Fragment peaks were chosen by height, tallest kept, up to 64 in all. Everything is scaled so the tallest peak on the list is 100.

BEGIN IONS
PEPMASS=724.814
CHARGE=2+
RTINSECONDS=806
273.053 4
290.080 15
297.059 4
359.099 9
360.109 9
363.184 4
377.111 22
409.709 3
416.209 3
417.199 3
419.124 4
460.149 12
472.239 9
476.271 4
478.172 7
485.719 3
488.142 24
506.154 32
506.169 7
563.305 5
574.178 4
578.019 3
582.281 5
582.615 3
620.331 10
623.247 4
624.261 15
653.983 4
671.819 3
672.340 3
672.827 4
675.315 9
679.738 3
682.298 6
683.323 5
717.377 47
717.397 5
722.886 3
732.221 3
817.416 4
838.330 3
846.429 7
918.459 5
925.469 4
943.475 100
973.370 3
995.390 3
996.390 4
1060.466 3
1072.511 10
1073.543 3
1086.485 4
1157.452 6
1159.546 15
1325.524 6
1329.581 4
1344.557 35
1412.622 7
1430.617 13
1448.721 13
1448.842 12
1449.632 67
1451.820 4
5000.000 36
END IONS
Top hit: C[+71.0371]DSEPEPGSLSEK (moderate, 75%)
Neutral mass: 1447.613 Da
Peak annotations: 290.08 [b2+] | 359.10 [b3-H2O+] | 363.18 [y3+] | 377.11 [b3+] | 417.20 [int. SLSE] | 472.24 [y9++] | 476.27 [y4+] | 488.14 [b4-H2O+] | 506.15 [b4+] | 563.31 [y5+] | 620.33 [y6+] | 717.38 [y7+] | 846.43 [y8+] | 925.47 [y9-H2O+] | 943.48 [y9+] | 973.37 [b9+] | 1072.51 [y10+] | 1159.55 [y11+]

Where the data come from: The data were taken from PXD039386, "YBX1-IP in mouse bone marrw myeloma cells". The biological material was derived from Mus musculus. Cell lysis, YBX1 immunoprecipitation, SDS-PAGE, in-gel reduction (DTT), alkylation (iodoacetamide) and trypsin digestion, peptide extraction with acetonitrile/formic acid; LC-MS/MS on Q Exactive HF. Conditions of this sample: material: bone marrow myeloma cells; treatment: immunoprecipitation with anti-YBX1 antibody; extract: YBX1 immunoprecipitate, in-gel trypsin digest. Peptides were produced with trypsin as the protease. Peptides were fragmented with CID and the spectra were recorded on Q Exactive HF.